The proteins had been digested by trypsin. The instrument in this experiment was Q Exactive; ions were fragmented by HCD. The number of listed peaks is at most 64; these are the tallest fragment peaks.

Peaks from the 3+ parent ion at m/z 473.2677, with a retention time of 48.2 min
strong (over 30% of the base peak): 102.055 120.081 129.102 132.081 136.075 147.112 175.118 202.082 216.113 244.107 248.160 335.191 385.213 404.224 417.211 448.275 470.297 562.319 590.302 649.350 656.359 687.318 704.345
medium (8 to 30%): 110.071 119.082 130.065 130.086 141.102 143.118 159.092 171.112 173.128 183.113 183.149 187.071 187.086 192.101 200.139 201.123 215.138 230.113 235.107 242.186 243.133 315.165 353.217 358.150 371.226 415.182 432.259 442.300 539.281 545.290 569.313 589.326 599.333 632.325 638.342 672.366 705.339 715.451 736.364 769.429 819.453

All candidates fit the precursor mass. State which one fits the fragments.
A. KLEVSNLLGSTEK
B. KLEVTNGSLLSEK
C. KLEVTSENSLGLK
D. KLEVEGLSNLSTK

Selected: D, KLEVEGLSNLSTK. b and y ions matched in the spectrum: 4 for A, 4 for B, 4 for C and 12 for D.

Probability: 99%
Peak assignments:
m/z 147.112: y(1)
m/z 248.160: y(2)
m/z 335.191: y(3)
m/z 448.275: y(4)
m/z 562.319: y(5)
m/z 649.350: y(6)
m/z 819.453: y(8)
m/z 242.186: b(2)
m/z 371.226: b(3)
m/z 470.297: b(4)
m/z 599.333: b(5)
m/z 656.359: b(6)
m/z 129.102: y(1)-H2O
m/z 130.086: y(1)-NH3
m/z 159.092: y(3)-H2O(2+)
m/z 545.290: y(5)-NH3
m/z 632.325: y(6)-NH3
m/z 353.217: b(3)-H2O
m/z 638.342: b(6)-H2O
m/z 442.300: a(4)
m/z 315.165: internal LSN
m/z 415.182: internal EVEG
m/z 102.055: immonium E